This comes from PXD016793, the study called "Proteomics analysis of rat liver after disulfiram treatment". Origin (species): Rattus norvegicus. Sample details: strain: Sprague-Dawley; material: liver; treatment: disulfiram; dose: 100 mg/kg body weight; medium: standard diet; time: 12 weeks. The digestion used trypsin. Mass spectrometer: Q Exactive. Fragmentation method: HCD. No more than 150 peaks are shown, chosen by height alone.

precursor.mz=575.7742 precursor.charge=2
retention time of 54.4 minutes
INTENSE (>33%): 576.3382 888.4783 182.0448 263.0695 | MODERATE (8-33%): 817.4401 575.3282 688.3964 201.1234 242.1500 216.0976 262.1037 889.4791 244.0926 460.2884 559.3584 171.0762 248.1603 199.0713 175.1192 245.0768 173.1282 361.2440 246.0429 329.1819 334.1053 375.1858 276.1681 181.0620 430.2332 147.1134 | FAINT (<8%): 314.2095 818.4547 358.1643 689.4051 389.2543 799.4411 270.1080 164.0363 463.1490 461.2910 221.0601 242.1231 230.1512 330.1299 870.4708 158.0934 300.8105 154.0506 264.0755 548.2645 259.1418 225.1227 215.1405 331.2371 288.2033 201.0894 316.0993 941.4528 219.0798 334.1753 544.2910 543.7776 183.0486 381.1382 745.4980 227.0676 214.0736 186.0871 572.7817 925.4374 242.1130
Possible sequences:
1. DM(ox)AEEVAITR (prob. 0.99)
Calculated monoisotopic mass: 1149.5336 Da
Precursor mass error: +0.2 ppm
Share of listed intensity explained: 37%
Cleavages seen: 8 of 9
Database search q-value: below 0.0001
Observed mass: 1149.534 Da
Interpreted peaks: 158.0934 (y1-NH3) | 175.1192 (y1) | 199.0713 (b2-CH4SO) | 259.1418 (y2-NH3) | 263.0695 (b2) | 264.0755 (b2 iso1) | 270.1080 (b3-CH4SO) | 276.1681 (y2) | 316.0993 (b3-H2O) | 330.1299 (internal AEE) | 334.1053 (b3) | 389.2543 (y3) | 460.2884 (y4) | 461.2910 (y4 iso1) | 463.1490 (b4) | 543.7776 (parent-CH4SO^2) | 559.3584 (y5) | 688.3964 (y6) | 689.4051 (y6 iso1) | 817.4401 (y7) | 870.4708 (y8-H2O) | 888.4783 (y8) | 889.4791 (y8 iso1)